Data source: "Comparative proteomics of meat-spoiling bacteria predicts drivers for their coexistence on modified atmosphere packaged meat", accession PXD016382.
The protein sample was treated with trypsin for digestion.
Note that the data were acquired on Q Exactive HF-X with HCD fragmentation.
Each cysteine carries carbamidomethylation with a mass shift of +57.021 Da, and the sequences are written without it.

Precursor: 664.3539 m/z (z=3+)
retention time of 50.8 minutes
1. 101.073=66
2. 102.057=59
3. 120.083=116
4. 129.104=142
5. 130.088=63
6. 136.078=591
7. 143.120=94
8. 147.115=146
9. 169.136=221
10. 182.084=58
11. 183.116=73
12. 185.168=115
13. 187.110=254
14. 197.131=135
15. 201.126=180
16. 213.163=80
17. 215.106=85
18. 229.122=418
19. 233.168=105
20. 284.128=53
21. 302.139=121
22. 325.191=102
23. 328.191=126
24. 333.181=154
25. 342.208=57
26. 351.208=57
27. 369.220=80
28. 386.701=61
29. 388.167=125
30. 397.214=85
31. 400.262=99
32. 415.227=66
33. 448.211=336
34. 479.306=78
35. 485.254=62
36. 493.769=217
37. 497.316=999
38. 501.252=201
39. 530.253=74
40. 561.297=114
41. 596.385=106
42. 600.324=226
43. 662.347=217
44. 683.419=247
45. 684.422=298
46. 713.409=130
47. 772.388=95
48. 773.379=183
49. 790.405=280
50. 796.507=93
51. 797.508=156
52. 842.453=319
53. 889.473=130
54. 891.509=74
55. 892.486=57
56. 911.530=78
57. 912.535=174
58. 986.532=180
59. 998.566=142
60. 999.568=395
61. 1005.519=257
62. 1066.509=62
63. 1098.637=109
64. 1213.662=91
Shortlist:
1) SYHLVIEYPVQTIN(+0.98)GEK [very high, 99%]
Monoisotopic mass: 1990.0048 Da; Share of listed intensity explained: 44%; Bonds covered: 13 of 16; Taxon: Brochothrix thermosphacta; Neutral mass: 1990.040 Da
Matched peaks:
101.073 immonium Q
102.057 immonium E
129.104 y1-H2O
130.088 y1-NH3
136.078 immonium Y
147.115 y1
325.191 internal PVQ
333.181 y3
342.208 internal VIE
386.701 y7-H2O++
388.167 b3
448.211 y4
485.254 y9-NH3++
493.769 y9++
501.252 b4
561.297 y5
600.324 b5
662.347 y6
713.409 b6
772.388 y7-H2O
773.379 y7-NH3
790.405 y7
842.453 b7
889.473 y8
986.532 y9
1005.519 b8